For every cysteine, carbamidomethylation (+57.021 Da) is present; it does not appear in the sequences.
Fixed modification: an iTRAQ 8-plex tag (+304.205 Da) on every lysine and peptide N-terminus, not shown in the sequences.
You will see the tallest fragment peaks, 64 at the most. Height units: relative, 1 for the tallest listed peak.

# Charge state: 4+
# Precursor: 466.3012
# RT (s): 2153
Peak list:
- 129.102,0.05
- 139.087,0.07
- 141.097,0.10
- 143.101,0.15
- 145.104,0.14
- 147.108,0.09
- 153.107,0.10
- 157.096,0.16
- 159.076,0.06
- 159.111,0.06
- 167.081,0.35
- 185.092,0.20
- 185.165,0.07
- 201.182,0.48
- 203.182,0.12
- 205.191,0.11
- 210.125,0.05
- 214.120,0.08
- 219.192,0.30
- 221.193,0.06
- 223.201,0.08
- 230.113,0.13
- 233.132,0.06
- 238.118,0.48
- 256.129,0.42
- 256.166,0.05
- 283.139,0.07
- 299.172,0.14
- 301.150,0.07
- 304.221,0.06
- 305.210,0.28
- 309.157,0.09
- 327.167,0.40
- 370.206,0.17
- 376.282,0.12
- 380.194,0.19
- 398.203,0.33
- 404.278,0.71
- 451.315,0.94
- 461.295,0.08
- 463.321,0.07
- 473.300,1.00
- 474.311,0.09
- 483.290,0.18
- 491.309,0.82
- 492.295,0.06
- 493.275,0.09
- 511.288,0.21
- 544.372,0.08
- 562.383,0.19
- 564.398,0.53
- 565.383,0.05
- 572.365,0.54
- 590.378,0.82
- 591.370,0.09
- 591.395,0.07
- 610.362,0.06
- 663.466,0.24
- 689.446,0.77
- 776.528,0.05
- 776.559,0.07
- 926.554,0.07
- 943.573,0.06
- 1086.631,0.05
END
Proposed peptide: VSVVPSAAALVIK
Assignment confidence: near certain, 99%
Close rivals: nothing close
Theoretical neutral mass: 1861.1862 Da
Precursor mass error: -5.6 ppm
Cleavages seen: 8 of 12
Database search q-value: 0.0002
Measured neutral mass: 1861.176 Da
Fragment assignments:
m/z 157.10: int PS-28
m/z 159.08: int SA
m/z 167.08: int PS-18
m/z 185.09: int PS
m/z 214.12: int AAA
m/z 230.11: int SAA
m/z 238.12: int PSA-18
m/z 256.13: int PSA
m/z 256.17: int AAL
m/z 301.15: int SAAA
m/z 305.21: cleaved tag
m/z 327.17: int PSAA
m/z 376.28: a1
m/z 398.20: int PSAAA
m/z 404.28: b1
m/z 451.32: y1
m/z 473.30: b2-18
m/z 474.31: b2-18+i
m/z 491.31: b2
m/z 511.29: int PSAAAL
m/z 562.38: a3
m/z 564.40: y2
m/z 572.37: b3-18
m/z 590.38: b3
m/z 663.47: y3
m/z 689.45: b4
m/z 926.55: b7-18
m/z 1086.63: b9

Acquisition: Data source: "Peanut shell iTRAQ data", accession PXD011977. Sample source (organism): Arachis hypogaea. Conditions of this sample: run type: fraction series; material: shell; extract: high-pH reversed-phase peptide fraction; itraq channels: mixed treatment conditions. The proteins were cleaved with trypsin. Tandem mass spectra were obtained on TripleTOF 5600.